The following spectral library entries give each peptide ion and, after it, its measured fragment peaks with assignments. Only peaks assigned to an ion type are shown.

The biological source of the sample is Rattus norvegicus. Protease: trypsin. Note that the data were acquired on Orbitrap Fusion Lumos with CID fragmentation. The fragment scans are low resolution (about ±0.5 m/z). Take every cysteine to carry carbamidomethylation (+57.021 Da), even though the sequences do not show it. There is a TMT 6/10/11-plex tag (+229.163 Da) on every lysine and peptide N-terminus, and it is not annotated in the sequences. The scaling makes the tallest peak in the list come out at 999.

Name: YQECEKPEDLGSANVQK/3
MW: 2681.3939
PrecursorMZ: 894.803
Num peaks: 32
376.26 34 y1
393.30 30 b1
504.41 62 y2
521.30 22 b2
603.43 32 y3
649.01 148 b6++
650.35 44 b3
699.42 23 y4-H2O
717.43 64 y4
718.35 24 y4 isotope
762.07 85 b8++
788.43 44 y5
819.61 999 b9++
872.59 152 y12++
875.90 85 b10++
932.57 87 y7
933.45 32 y7 isotope
937.27 30 y13++
939.39 108 b5
940.42 44 b5 isotope
948.08 57 b12++
983.61 76 b13++
1040.79 102 b14++
1045.68 385 y8
1046.66 127 y8 isotope
1090.18 90 b15++
1154.37 93 b16++
1160.65 65 y9
1161.72 26 y9 isotope
1296.74 26 b6
1386.82 89 y11
1387.83 42 y11 isotope
Conf.: 99%